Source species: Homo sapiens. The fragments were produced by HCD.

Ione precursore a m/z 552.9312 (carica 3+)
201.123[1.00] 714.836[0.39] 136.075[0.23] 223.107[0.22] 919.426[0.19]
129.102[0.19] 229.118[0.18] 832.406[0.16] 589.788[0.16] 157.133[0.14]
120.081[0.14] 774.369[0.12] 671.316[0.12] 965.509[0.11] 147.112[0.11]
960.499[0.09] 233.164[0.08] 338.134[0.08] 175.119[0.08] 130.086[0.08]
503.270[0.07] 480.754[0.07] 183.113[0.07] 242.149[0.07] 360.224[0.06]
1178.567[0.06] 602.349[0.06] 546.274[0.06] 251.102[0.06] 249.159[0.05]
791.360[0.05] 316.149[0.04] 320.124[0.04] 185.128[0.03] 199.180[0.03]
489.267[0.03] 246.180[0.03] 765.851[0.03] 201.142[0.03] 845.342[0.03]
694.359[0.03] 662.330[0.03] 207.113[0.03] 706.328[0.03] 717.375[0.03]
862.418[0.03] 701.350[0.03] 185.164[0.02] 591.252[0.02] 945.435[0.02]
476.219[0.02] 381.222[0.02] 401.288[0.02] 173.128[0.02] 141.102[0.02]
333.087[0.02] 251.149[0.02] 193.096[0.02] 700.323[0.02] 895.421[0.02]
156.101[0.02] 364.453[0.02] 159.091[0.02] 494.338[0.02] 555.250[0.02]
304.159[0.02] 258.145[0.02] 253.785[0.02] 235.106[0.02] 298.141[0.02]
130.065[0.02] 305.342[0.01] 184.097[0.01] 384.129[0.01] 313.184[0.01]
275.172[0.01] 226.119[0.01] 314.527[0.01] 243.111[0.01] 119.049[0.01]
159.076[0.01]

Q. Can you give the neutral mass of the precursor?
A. Neutral mass: 1655.772 Da; formula: (m/z − 1.00728) × 3.

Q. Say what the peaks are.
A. y1+ +K 147.11; y2+ +V 246.18; y3+ +N 360.22; y4+ +E 489.27; y5+ +L 602.35; y6+ +D 717.38; y7+ +D 832.41; y8+ +K 960.50; y8++ 480.75; y9++ +M 546.27; y10+ +S 1178.57; y10++ 589.79; y11++ +Y 671.32; y12++ +S 714.84; b2+ +DL 229.12; b3+ +S 316.15; y1-H2O+ 129.10; y1-NH3+ 130.09; y12-NH3++ 706.33; b3-H2O+ 298.14; a2+ 201.12; int(SY-CO) 223.11; int(SY) 251.10; int(SYS-H2O) 320.12; int(SYS) 338.13; immonium Y 136.08

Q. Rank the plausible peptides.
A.
  DLSYSMKDDLENVK - very strong, 99%

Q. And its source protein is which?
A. Integrin beta-1 (ITGB1, P05556), residues 150 to 163.